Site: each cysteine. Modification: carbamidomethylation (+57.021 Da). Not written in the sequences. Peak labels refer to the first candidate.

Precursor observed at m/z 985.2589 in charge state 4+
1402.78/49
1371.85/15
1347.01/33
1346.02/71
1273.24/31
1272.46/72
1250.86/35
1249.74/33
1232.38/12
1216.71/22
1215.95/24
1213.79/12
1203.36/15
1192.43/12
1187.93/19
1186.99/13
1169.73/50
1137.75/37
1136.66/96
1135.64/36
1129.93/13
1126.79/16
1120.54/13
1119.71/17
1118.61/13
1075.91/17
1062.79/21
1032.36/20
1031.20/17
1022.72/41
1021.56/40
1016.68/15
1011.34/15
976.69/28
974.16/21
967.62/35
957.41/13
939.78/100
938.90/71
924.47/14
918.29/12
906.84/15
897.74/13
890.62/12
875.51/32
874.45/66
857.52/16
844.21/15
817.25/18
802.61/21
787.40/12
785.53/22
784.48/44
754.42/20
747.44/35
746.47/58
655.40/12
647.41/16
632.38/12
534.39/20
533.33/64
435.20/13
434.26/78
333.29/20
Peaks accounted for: 333.29 [y3], 434.26 [y4], 533.33 [y5], 632.38 [y6], 746.47 [y7], 874.45 [y8], 1021.56 [y9], 1135.64 [y10], 1187.93 [y32^3+], 647.41 [b6], 1215.95 [b22^2+], 1272.46 [b23^2+], 1346.02 [b24^2+], 897.74 [b24^3+], 857.52 [y8-NH3], 1118.61 [y10-NH3], 747.44 [y7 isotope], 875.51 [y8 isotope]
Sequence: TYLGVIEDESGLHYLRPETAQGIFINFQNVVTSAR
Match confidence: 99%
Runners-up: -
Mods: none | Chemical formula: C177H273N47O55 | Share of listed intensity explained: 37% | From protein: Glycine--tRNA ligase (glyQS, U1GP05) | Organism: Cutibacterium granulosum

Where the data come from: Species: Cutibacterium granulosum DSM 20700. Enzymatic digestion was performed using trypsin. MS/MS on Orbitrap Fusion Lumos, fragmentation by CID. Fragments were measured at unit resolution, so match them within 0.5 m/z.